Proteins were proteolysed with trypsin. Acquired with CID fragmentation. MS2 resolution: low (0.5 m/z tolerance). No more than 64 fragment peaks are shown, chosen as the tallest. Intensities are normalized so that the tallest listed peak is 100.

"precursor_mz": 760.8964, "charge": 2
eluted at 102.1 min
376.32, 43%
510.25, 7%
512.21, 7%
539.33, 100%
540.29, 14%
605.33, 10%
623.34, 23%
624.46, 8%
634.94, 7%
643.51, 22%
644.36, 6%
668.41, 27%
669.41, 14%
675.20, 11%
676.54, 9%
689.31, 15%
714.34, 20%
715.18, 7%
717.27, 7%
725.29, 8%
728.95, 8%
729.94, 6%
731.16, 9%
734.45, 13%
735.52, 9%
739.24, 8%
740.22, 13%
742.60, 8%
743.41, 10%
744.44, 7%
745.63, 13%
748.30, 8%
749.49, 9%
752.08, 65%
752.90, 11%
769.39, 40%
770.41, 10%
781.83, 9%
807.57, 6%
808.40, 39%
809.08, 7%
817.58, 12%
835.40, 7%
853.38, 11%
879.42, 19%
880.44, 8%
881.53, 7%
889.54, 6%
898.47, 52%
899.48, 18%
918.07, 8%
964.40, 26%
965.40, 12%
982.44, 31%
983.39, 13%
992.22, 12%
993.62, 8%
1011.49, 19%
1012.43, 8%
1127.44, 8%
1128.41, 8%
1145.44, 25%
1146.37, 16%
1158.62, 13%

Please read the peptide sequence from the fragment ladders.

The 2+ precursor ion, m/z 760.8964, has neutral mass 1519.778 Da.

y series from the C-terminal end, starting value H2O + H+ (19.018):
y1 376.32: +357.30 = K(+229.16)
y2 539.33: +163.01 = Y
y3 668.41: +129.08 = E
y4 769.39: +100.98 = T
y5 898.47: +129.08 = E
y6 1011.49: +113.02 = L/I
y7 1158.62: +147.13 = F
Between the last y ion and the whole peptide (MH+): 362.17 = a gap, left open

b ladder (N-terminus first), start = proton (1.007):
b ion 510.25: +509.24 = a gap, left open
b ion 623.34: +113.09 = L/I
b ion 853.38: +230.04 = a gap that could be D + D, or E + T, or M + V
b ion 982.44: +129.06 = E
b ion 1145.44: +163.00 = Y
Interval from the last b ion to the full peptide (MH+ less H2O): 357.33 = K(+229.16)

These steps get as far as <362.17>FLETEYK[TMT6plex], leaving the gaps open. Each L may be isoleucine.

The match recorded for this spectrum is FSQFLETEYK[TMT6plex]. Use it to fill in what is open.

- FSQ: calculated 362.159, observed 362.17
Calculated mass 1519.776 Da; observed 1519.778 Da.

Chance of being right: 99%
Peak assignments: 376.32: y1 | 539.33: y2 | 668.41: y3 | 769.39: y4 | 898.47: y5 | 1011.49: y6 | 1158.62: y7 | 510.25: b4 | 623.34: b5 | 853.38: b7 | 982.44: b8 | 1145.44: b9 | 993.62: y6-H2O | 634.94: y8-H2O++ | 605.33: b5-H2O | 835.40: b7-H2O | 964.40: b8-H2O | 1127.44: b9-H2O | 752.08: precursor-H2O++ | 540.29: y2 13C | 624.46: b5 13C | 669.41: y3 13C | 770.41: y4 13C | 899.48: y5 13C | 983.39: b8 13C | 1012.43: y6 13C | 1146.37: b9 13C